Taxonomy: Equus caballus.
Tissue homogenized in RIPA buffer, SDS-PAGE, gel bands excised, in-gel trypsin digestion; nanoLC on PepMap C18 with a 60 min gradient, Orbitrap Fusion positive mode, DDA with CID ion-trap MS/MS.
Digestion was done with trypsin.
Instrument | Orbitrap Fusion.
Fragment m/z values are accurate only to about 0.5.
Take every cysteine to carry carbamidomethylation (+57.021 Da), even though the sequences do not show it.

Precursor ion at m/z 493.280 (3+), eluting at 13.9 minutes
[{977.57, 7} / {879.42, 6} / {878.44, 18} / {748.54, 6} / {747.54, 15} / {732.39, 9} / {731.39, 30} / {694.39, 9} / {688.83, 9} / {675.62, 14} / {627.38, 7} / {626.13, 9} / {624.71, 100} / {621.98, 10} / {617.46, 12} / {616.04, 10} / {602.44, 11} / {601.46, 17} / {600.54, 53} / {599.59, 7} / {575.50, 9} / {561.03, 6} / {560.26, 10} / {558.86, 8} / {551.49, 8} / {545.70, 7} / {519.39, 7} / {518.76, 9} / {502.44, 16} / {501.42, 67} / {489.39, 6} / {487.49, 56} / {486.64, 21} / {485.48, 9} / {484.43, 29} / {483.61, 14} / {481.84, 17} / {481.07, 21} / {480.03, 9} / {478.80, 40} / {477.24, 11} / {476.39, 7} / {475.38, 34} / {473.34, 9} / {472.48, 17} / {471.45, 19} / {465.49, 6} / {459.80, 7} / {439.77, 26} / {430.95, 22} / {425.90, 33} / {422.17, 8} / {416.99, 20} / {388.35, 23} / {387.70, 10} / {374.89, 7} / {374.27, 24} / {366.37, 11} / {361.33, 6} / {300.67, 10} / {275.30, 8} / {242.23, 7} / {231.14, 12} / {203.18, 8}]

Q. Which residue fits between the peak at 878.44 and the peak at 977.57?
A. The two peaks differ by 99.13; this matches valine (V), residue mass 99.07.

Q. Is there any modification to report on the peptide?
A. Nope.

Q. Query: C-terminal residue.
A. That is lysine (K).

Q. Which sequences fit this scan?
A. TEKENEFVLIKK, probability 99%

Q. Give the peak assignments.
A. a2 203.18; b2 231.14; y2 275.30; b6 2+ 366.37; y6 2+ or y9 3+ 374.27; y3 388.35; b7 2+ 439.77; y4-NH3 484.43; y4-NH3 isotope 485.48; precursor-H2O 3+ 487.49; b8 2+ 489.39; y4 501.42; y4 isotope 502.44; b9 2+ 545.70; y9-H2O 2+ 551.49; y9 2+ 560.26; y5 600.54; y5 isotope 601.46; y10 2+ 624.71; y11 2+ 688.83; b6 731.39; b6 isotope 732.39; y6 747.54; y6 isotope 748.54; b7 878.44; b7 isotope 879.42; b8 977.57

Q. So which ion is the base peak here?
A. The annotation at m/z 624.71 is y10 2+, which stands for the last 10 residues (KENEFVLIKK), charge 2+.

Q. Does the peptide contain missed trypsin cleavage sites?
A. Yes; the enzyme missed 2, after K3 and K11.